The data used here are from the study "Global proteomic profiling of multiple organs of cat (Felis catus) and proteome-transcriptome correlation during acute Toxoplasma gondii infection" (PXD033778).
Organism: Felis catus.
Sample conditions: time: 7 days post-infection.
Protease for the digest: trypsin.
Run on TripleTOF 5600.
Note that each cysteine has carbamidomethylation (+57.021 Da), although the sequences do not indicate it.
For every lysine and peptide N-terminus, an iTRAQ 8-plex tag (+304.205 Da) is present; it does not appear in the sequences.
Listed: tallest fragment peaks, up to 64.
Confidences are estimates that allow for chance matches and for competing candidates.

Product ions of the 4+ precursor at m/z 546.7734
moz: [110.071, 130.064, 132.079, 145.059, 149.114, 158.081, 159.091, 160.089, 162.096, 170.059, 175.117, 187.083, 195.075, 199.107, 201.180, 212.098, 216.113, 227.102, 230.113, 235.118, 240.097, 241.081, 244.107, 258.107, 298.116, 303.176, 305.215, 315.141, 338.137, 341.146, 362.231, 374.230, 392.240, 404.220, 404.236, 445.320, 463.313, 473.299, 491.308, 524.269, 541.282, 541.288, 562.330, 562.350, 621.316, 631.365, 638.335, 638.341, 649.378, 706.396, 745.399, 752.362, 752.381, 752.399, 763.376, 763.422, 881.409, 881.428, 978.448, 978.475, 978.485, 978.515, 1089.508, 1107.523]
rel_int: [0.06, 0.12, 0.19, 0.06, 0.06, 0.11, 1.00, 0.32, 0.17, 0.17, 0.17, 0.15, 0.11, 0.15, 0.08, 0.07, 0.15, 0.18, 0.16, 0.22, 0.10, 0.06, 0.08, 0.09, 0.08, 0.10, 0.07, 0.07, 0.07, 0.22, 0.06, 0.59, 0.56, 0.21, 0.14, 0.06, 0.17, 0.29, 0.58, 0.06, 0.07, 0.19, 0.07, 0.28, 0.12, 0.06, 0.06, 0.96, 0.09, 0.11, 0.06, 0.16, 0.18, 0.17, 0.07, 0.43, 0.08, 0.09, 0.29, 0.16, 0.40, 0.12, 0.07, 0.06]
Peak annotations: 110.071 H immonium, 145.059 internal SG, 159.091 W immonium, 175.117 y1, 199.107 internal EP-CO, 216.113 internal GW-CO, 227.102 internal EP, 230.113 internal TQ, 235.118 internal PH, 240.097 internal QE-H2O, 244.107 internal GW, 258.107 internal QE, 303.176 y2, 315.141 internal WQ, 341.146 internal PEN, 392.240 b1, 404.220 y3, 463.313 a2, 473.299 b2-H2O, 491.308 b2, 541.282 y4, 562.350 b3, 621.316 y5-NH3, 631.365 b4-H2O, 638.335 y5, 649.378 b4, 706.396 b5, 752.381 y6, 763.422 b6, 881.428 y7, 978.475 y8, 1089.508 y9-H2O, 1107.523 y9
Candidate sequences:
* SVASGGWQEPENPHTQR: high
Mods: only the fixed ones
Calculated mass: 2183.0662 Da
Error: -0.8 ppm
Matched intensity: 55%
Bond coverage: 15 of 16
Source protein: Dynactin subunit 4 (DCTN4, A0ABI7YEC5)
Protein's organism: Felis catus
Residues whose order the peaks leave open: W7-Q8